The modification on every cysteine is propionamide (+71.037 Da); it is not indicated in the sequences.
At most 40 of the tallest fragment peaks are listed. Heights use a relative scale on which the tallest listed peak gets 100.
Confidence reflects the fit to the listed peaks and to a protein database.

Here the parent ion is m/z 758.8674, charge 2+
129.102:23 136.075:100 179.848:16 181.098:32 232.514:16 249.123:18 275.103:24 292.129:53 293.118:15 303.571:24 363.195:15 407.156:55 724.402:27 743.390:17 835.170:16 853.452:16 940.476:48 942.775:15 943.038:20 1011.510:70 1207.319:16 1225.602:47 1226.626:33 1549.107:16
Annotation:
363.195 → y3
724.402 → y6
853.452 → y7
940.476 → y8
1011.510 → y9
1225.602 → y11
292.129 → b2
407.156 → b3
275.103 → b2-NH3
249.123 → int TF
136.075 → Imm-Y
Possible identities:
* YQDVASETFISTR (prob. 0.99)
Monoisotopic mass: 1515.7205 Da
Precursor error: -0.2 ppm
Cleavages seen: 7 of 12
From protein: Threonine synthase like 1 (THNSL1, A0AAA9T2U9)
Protein's organism: Bos taurus

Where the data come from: The material is from Bos taurus. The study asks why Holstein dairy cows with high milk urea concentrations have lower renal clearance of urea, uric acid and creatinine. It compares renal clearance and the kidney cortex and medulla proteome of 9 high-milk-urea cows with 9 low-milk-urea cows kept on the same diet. Conditions of this sample: strain: German Holstein; material: kidney cortex and medulla; medium: total mixed ration, 15% crude protein. The protease used was trypsin. The mass spectrometer used for acquisition was Q Exactive HF.